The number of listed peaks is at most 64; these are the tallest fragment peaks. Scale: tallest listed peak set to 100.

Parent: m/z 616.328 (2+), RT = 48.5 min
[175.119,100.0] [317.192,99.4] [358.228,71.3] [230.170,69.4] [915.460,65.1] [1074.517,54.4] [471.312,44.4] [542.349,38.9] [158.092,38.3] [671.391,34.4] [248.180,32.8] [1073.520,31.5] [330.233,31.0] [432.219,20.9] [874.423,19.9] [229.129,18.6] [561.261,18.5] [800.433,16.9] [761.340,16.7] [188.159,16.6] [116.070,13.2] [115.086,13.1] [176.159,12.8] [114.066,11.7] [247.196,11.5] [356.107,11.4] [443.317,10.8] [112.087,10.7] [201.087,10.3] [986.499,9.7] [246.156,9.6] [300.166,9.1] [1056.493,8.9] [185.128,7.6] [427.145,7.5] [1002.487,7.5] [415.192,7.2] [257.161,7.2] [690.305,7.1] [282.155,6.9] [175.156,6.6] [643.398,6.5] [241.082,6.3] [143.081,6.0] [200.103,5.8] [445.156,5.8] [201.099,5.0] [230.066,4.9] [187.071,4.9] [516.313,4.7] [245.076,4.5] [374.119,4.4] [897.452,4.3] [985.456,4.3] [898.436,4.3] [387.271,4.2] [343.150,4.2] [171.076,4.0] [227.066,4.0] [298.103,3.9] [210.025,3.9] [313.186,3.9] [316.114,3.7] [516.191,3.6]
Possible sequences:
1. (tmt)-QLAEEDAAR, 0.99
Modified residues: a TMT 6/10/11-plex tag on the N-terminus; Molecular formula: C48[13C]4H87N14[15N]O19; Intensity explained: 75%; Cleavages seen: 8 of 8; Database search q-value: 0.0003; Source protein: Plectin (PLEC, Q15149); Location: 1955-1963; Organism: Homo sapiens; Observed mass: 1230.641 Da; Order not fixed by the main ion series: none
Peak assignments: y1 = 175.119, y2 = 246.156, y3 = 317.192, y4 = 432.219, y5 = 561.261, y6 = 690.305, y7 = 761.340, y8 = 874.423, b1 = 358.228, b2 = 471.312, b3 = 542.349, b4 = 671.391, b5 = 800.433, b6 = 915.460, b7 = 986.499, y1-17 = 158.092, y2-17 = 229.129, y3-17 = 300.166, y4-17 = 415.192, b6-18 = 897.452, b6-17 = 898.436, a1 = 330.233, a2 = 443.317, a4 = 643.398, int AA-28 = 115.086, int AA = 143.081, int LA = 185.128, int DA = 187.071, int AE = 201.087, int ED-18 = 227.066, int ED = 245.076, int EDA-18 = 298.103, int EDA = 316.114, int EED-18 = 356.107, int EED = 374.119, int AEED = 445.156, immonium R-17 = 112.087, intact tag = 230.170

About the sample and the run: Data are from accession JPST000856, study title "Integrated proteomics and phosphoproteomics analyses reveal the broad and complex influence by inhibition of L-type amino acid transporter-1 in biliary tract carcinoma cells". Derived from Homo sapiens. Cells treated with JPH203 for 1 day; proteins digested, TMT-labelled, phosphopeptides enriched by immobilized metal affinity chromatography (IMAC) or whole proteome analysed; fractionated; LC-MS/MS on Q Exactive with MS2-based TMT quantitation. Experimental condition: strain: KKU-213; material: biliary tract cancer cells; extract: whole proteome. Proteolytic enzyme: trypsin. Recorded on Q Exactive.